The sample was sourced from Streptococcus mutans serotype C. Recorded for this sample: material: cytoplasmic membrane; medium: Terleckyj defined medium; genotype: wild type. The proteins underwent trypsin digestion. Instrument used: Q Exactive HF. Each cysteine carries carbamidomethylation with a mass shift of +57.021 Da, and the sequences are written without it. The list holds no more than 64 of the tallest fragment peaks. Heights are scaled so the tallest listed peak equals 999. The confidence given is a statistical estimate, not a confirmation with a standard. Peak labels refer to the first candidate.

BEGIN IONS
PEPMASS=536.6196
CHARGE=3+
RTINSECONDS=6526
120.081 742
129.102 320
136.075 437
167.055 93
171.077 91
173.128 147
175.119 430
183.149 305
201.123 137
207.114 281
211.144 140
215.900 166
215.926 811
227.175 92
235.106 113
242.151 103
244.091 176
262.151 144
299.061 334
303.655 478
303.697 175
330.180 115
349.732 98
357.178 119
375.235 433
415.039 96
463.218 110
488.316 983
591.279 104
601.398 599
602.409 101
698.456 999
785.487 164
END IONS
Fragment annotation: 175.119 = y1, 262.151 = y2, 375.235 = y3, 488.316 = y4, 601.398 = y5, 698.456 = y6, 349.732 = y6 2+, 785.487 = y7, 235.106 = b2, 591.279 = b5, 330.180 = b3-H2O, 207.114 = a2, 173.128 = internal SI-CO, 183.149 = internal PL-CO, 201.123 = internal SI, 211.144 = internal PL, 227.175 = internal LI, 242.151 = internal IQ, 244.091 = internal QD, 357.178 = internal IQD, 120.081 = immonium F
Peptide: FSIQDMTSPLILSR (99%)
Modified residues: none
Molecular formula: C71H118N18O22S
Theoretical neutral mass: 1606.8389 Da
Backbone bonds with an ion: 9 of 13
Source protein: ATP-dependent helicase/nuclease subunit A (addA, Q8DT76)
Protein positions: 815-828
Species: Streptococcus mutans
Observed mass: 1606.837 Da